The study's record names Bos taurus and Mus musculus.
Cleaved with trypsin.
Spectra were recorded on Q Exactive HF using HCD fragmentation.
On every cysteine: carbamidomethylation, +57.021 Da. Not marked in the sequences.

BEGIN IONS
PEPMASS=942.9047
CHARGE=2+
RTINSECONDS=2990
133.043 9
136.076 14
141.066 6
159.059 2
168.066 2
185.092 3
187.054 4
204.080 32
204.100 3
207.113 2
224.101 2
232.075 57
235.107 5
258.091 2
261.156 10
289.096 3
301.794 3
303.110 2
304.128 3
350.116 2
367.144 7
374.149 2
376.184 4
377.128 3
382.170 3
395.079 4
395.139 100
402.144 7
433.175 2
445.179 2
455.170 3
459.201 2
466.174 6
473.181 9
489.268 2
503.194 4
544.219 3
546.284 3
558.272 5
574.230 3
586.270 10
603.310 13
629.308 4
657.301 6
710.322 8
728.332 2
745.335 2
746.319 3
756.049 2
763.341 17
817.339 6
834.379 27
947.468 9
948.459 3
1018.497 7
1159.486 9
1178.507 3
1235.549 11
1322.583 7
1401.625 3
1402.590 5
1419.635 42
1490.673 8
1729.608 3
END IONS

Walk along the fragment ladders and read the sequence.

The precursor at m/z 942.9047, charge 2+, has a neutral mass of 1883.795 Da.

Start at 19.018 (water plus a proton) and follow the y series from the C-terminus:
y2 261.156: +242.138 = a gap that fits E + L/I, or K + N (order open)
y3 376.184: +115.028 = D
y4 489.268: +113.084 = L/I
y5 546.284: +57.016 = G
y6 603.310: +57.026 = G
y7 763.341: +160.031 = C(+57.02)
y8 834.379: +71.038 = A
y9 947.468: +113.089 = L/I
y10 1018.497: +71.029 = A
y12 1235.549: +217.052 = a gap that fits C(+57.02) + G (order open)
y13 1322.583: +87.034 = S
y14 1419.635: +97.052 = P
y15 1490.673: +71.038 = A
What is left from the last y ion to MH+: 394.13 = a gap of unknown composition

b-ion series, N-terminus onward, starting at 1.007 (a proton):
b2 232.075: +231.068 = a gap that fits A + C(+57.02) (order open)
b3 395.139: +163.064 = Y
b4 466.174: +71.035 = A

So far the sequence reads <gap 231.068>YAPS<gap 217.052>ALACGGLD<gap 242.138>, with masses in place of the unread parts. Leu and Ile weigh the same, so both are written L.

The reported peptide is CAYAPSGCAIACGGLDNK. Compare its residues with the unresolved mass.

The gap of 231.068 is C[+57.0215]A, calculated 231.068.
The gap of 217.052 is GC[+57.0215], calculated 217.052.
The gap of 242.138 is NK, calculated 242.138.
The peptide's calculated mass is 1883.796 Da.

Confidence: 0.99
Peak labels: 133.043: a1, 136.076: Imm-Y, 185.092: internal PS, 204.080: a2, 207.113: internal AY-28, 232.075: b2, 235.107: internal AY, 261.156: y2, 289.096: internal GCA, 367.144: a3, 376.184: y3, 377.128: b3-18, 395.139: b3, 402.144: internal PSGC, 466.174: b4, 473.181: internal PSGCA, 489.268: y4, 546.284: y5, 603.310: y6, 710.322: y14^2, 745.335: y7-18, 746.319: y7-17, 763.341: y7, 834.379: y8, 947.468: y9, 1018.497: y10, 1235.549: y12, 1322.583: y13, 1401.625: y14-18, 1419.635: y14, 1490.673: y15